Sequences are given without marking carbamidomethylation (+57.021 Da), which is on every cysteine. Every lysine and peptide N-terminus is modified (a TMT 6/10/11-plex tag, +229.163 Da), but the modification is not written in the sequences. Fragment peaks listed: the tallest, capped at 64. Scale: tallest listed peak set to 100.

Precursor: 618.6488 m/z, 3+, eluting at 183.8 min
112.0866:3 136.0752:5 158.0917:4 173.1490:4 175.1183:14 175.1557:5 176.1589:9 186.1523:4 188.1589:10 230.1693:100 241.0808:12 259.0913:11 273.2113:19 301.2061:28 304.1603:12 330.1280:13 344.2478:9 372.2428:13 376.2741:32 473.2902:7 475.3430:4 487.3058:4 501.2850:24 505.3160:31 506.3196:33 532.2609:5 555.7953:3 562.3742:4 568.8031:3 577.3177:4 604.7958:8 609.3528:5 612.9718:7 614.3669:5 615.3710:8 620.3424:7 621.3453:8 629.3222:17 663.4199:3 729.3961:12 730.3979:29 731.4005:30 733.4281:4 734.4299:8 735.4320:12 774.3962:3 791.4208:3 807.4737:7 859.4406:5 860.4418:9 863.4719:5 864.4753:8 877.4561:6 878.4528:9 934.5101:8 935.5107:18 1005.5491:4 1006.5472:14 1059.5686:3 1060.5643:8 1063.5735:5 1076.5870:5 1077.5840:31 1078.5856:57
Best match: RFEEYRDPVEER
Confidence: probable
Close rivals: none
Formula: C78[13C]4H125N22[15N]O26 | Calculated mass: 1852.9271 Da | Share of listed intensity explained: 23% | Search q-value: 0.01 | Neutral mass: 1852.925 Da | Order taken from the database: R1-E4, Y5-R6, P8-E10
Labelled peaks:
112.0866 immonium R-NH3
136.0752 immonium Y
158.0917 y1-NH3
175.1183 y1
230.1693 tag ion
304.1603 y2
532.2609 y8 2+
555.7953 b6 2+
604.7958 b7-NH3 2+
612.9718 precursor-NH3 3+
629.3222 y5
774.3962 b4-NH3
791.4208 b4
Likely co-fragmented peptide: AAELDEK, 2+, precursor 617.36. Ions: b2 372.2428, y1 376.2741, b3 501.2850, y2 505.3160, b4 614.3669, y3 620.3424, b5 729.3961, y4 733.4281

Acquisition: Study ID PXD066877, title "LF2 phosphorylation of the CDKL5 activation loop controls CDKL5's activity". Derived from Chlamydomonas reinhardtii. Sample details: method: TMT 6-plex, Q Exactive Plus. Proteolytic enzyme: trypsin. Spectra were acquired by HCD fragmentation.